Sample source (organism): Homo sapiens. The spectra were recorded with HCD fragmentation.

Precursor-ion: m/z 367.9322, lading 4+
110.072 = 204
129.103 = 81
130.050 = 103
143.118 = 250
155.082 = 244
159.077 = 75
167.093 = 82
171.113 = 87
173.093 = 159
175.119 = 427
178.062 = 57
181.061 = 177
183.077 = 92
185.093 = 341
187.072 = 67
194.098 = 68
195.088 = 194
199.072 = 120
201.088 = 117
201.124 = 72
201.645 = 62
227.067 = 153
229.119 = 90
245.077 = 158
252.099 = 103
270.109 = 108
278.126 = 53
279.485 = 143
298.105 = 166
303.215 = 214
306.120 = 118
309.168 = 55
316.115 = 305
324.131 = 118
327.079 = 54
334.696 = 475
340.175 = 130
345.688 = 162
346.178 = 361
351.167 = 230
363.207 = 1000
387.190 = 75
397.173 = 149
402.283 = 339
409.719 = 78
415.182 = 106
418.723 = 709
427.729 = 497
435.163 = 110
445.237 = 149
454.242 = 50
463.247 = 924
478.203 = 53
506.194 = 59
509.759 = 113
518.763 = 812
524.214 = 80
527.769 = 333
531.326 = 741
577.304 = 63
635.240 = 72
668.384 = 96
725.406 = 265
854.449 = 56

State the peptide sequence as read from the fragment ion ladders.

The precursor ion at m/z 367.9322 carries charge 4+, so its neutral mass is 1467.700 Da.

The y-ion series, read from the C-terminus, with a start of 19.018 (water plus a proton):
y1 175.119: +156.101 = R
y2 303.215: +128.096 = K
y3 402.283: +99.068 = V
y4 531.326: +129.043 = E
y5 668.384: +137.058 = H
y6 725.406: +57.022 = G
y7 854.449: +129.043 = E
What is left from the last y ion to MH+: 614.26 = a gap of unknown composition

Reading from the N-terminal end, the b series starts at a proton (1.007):
b2 245.077: +244.070 = a gap that may be D + E, or M(+15.99) + P (this step gives no order)
b3 316.115: +71.038 = A
b4 415.182: +99.067 = V

The complement of y 854.449 lies 200.08 from b 415.182: a gap that may be A + E (this step gives no order)

Partial sequence: (244.070 Da)AV(200.08 Da)EGHEVKR.

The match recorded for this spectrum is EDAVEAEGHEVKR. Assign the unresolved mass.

ED accounts for the 244.070 gap (calc. 244.070).
EA accounts for the 200.08 gap (calc. 200.080).
Total: 1467.695 Da calculated, 1467.700 Da from the precursor.

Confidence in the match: 99%
Peak assignments: 110.072 [Imm-H], 143.118 [AV-CO internal], 159.077 [DA-CO internal], 167.093 [GH-CO internal], 171.113 [AV internal], 173.093 [EA-CO internal], 175.119 [y1], 183.077 [EA-H2O internal], 187.072 [DA internal], 195.088 [GH internal], 201.088 [EA internal], 201.124 [VE-CO internal], 201.645 [y3 2+], 227.067 [b2-H2O], 229.119 [VE internal], 245.077 [b2], 298.105 [b3-H2O], 303.215 [y2], 306.120 [EGH-H2O internal], 309.168 [y8 3+], 316.115 [b3], 324.131 [EGH internal], 334.696 [y5 2+], 363.207 [y6 2+], 387.190 [a4], 397.173 [b4-H2O], 402.283 [y3], 415.182 [b4], 418.723 [y7-H2O 2+], 427.729 [y7 2+], 454.242 [y8-H2O 2+], 463.247 [y8 2+], 518.763 [y9-H2O 2+], 527.769 [y9 2+], 531.326 [y4], 577.304 [y10 2+], 668.384 [y5], 725.406 [y6], 854.449 [y7]